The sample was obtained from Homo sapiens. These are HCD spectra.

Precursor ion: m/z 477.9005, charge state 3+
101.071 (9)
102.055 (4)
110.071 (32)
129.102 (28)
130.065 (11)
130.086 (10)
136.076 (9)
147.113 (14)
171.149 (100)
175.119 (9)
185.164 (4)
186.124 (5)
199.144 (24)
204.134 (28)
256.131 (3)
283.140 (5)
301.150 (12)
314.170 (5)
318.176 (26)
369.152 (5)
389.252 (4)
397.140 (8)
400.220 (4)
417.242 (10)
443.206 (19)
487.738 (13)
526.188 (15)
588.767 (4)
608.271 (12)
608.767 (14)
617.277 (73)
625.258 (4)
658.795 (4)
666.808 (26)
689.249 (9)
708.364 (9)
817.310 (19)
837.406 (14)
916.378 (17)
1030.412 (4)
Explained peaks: 171.15 a2 | 617.28 y11^2 | 110.07 imm. H | 129.10 y1-H2O | 204.13 y2 | 318.18 y3 | 666.81 y12^2 | 199.14 b2 | 837.41 y7 | 608.77 y11-NH3^2 | 147.11 y1 | 487.74 y8^2 | 301.15 y3-NH3 | 608.27 y11-H2O^2 | 417.24 y4 | 130.09 y1-NH3 | 101.07 imm. Q | 708.36 y6 | 136.08 imm. Y | 186.12 y2-H2O | 400.22 y4-NH3 | 102.06 imm. E | 588.77 y10^2
Peptide candidates:
* VVGSDHEYQVNGK - 99%
Modified residues: none | Elemental formula: C61H94N18O22 | Source protein: Septin-9 (SEPTIN9, Q9UHD8) | Position in protein: 499-511 | Taxon: Homo sapiens | Precursor neutral mass: 1430.680 Da